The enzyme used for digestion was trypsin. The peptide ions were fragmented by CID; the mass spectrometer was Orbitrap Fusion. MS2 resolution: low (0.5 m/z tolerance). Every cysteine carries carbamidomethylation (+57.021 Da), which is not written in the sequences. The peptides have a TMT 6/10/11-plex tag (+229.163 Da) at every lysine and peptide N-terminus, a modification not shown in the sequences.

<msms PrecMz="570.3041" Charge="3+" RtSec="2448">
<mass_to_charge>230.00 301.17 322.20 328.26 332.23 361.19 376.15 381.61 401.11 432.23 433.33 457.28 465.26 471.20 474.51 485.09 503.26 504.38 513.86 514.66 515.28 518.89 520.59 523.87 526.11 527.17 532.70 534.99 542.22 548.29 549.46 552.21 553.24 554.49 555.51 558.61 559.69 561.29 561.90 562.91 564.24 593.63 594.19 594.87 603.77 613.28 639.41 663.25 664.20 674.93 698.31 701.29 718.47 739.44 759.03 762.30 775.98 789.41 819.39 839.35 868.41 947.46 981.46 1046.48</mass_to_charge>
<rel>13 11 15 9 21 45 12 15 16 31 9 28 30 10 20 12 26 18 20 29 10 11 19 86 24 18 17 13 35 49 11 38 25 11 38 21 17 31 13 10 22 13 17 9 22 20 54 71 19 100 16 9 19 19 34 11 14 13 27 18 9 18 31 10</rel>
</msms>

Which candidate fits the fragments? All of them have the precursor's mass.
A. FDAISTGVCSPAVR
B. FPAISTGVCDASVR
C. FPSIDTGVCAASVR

Option: C; peptide: FPSIDTGVCAASVR. Counting the matched b and y ions gives 1 for A, 4 for B and 13 for C.

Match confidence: very strong
Identified fragments: 361.19 [y3 +SVR], 432.23 [y4 +A], 503.26 [y5 +A], 663.25 [y6 +C], 332.23 [y6²⁺], 762.30 [y7 +V], 381.61 [y7²⁺], 819.39 [y8 +G], 561.29 [b3 +FPS], 789.41 [b5 +ID], 947.46 [b7 +TG], 474.51 [b7²⁺], 1046.48 [b8 +V], 523.87 [b8²⁺], 603.77 [b9²⁺ +C], 639.41 [b10²⁺ +A], 674.93 [b11²⁺ +A], 718.47 [b12²⁺ +S], 465.26 [b7-H2O²⁺], 759.03 [b13-H2O²⁺], 433.33 [y4 13C], 664.20 [y6 13C]